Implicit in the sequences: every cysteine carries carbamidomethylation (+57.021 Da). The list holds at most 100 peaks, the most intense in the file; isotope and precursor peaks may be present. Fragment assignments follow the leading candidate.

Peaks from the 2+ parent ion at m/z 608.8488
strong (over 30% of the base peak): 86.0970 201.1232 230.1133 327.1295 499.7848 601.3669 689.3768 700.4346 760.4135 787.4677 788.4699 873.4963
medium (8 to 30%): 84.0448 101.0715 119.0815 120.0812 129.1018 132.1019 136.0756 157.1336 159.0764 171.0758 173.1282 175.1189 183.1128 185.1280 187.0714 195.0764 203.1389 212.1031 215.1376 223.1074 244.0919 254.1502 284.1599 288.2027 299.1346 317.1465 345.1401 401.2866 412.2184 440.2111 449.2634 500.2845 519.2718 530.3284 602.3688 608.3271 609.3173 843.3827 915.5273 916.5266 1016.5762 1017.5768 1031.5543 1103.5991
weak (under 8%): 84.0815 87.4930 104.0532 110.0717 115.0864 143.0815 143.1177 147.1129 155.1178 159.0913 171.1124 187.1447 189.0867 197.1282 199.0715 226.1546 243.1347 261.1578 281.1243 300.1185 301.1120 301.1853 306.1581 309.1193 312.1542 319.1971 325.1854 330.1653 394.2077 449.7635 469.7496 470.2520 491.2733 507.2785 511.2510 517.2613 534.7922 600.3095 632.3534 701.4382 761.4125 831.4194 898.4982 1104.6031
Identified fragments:
y1 +R	175.1189
y2 +L	288.2027
y3 +L	401.2866
y4 +E	530.3284
y5 +A	601.3669
y5²⁺	301.1853
y6 +V	700.4346
y7 +S	787.4677
y8 +Q	915.5273
y9 +T	1016.5762
y10 +S	1103.5991
b2 +LS	201.1232
b5 +TQS	517.2613
y8-NH3	898.4982
y8-H2O²⁺	449.2634
y9-H2O²⁺	499.7848
b2-H2O	183.1128
b3-H2O	284.1599
b4-H2O	412.2184
a2	173.1282
int(STQ-H2O)	299.1346
int(STQ)	317.1465
E-H2O immonium	84.0448
L/I immonium	86.0970
Q immonium	101.0715
y8-H2O²⁺ iso1	449.7635
y9-H2O²⁺ iso1	500.2845
y5 iso1	602.3688
y6 iso1	701.4382
y7 iso1	788.4699
y8 iso1	916.5266
y9 iso1	1017.5768
y10 iso1	1104.6031
Candidate peptides:
1) LSTQSVAELLR (confidence 99%)
Mods: none
Matched intensity: 47%
Cleavages seen: 10 of 10
Protein's organism: Psylliodes chrysocephalus
Precursor neutral mass: 1215.683 Da
Residues whose order the peaks leave open: none

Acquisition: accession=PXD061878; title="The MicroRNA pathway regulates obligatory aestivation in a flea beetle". The sample is from Psylliodes chrysocephalus. Experimental condition: material: whole body, adult females (pool of 4). Proteins were digested with trypsin. Peptides were fragmented with HCD and the spectra were recorded on Q Exactive.